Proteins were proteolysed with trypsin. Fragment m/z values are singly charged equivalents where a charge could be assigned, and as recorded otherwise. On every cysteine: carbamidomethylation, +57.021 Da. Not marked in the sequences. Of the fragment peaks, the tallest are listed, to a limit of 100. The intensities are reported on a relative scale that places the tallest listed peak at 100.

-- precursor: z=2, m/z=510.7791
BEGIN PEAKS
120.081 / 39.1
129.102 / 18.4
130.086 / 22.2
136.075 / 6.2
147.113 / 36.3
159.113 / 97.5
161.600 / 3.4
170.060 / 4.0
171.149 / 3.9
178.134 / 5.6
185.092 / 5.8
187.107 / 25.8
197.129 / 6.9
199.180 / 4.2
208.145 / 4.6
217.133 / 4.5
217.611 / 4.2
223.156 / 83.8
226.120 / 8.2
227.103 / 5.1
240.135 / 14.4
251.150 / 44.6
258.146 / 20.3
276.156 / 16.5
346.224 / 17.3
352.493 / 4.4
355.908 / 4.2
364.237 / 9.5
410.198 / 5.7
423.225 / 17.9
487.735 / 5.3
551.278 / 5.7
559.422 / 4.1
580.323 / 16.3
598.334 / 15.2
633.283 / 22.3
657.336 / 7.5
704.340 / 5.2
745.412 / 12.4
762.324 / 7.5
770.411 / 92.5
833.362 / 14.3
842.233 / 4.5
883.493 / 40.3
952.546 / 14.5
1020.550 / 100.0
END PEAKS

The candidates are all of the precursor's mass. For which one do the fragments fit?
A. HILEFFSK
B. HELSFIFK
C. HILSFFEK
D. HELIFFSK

Answer: C

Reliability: firm, 99%
Interpreted peaks: {"precursor": 1020.550, "y6": 770.411, "a2": 223.156, "b2": 251.150, "y7": 883.493, "immonium F": 120.081, "y1": 147.113, "y1-NH3": 130.086, "y2-H2O": 258.146, "y1-H2O": 129.102, "y3": 423.225, "b3-H2O": 346.224, "y2": 276.156, "b5-H2O": 580.323, "b5": 598.334, "b6": 745.412, "b3": 364.237, "y5": 657.336, "b4-H2O²⁺": 217.133}